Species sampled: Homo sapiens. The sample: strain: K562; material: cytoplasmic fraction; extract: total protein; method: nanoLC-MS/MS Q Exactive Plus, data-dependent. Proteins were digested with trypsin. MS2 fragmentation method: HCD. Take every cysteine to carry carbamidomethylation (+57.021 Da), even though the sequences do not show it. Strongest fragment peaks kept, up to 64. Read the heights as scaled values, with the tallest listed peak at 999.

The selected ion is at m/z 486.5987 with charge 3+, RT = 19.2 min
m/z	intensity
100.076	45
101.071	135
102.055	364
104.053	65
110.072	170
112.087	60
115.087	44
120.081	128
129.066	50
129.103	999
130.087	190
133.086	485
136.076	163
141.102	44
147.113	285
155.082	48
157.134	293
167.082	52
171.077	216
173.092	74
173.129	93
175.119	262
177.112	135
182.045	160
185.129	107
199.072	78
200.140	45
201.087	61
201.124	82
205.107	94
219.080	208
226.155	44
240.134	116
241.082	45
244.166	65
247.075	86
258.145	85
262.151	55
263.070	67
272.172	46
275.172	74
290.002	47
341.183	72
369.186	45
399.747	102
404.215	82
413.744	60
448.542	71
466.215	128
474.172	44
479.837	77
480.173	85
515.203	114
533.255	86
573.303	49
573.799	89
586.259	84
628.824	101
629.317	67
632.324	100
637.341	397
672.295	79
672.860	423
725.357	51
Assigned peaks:
ion	m/z
immonium E	102.055
immonium R-NH3	112.087
y1-H2O	129.103
y1-NH3	130.087
y1	147.113
a2	157.134
b2	185.129
y2-H2O	200.140
y2-NH3	201.124
y3-NH3	258.145
y3	275.172
y4	404.215
b7^2	413.744
y5	533.255
y11-NH3^2	628.824
y6	632.324
y11^2	637.341
y12^2	672.860
First choice: LAKREEVVEEGAK - highly likely
Molecular formula: C62H108N18O22
Calculated monoisotopic mass: 1456.7886 Da
Precursor mass error: -9.8 ppm
Bonds covered: 7 of 12
Precursor neutral mass: 1456.774 Da
Order not shown by the fragments: K3-V7, G11-A12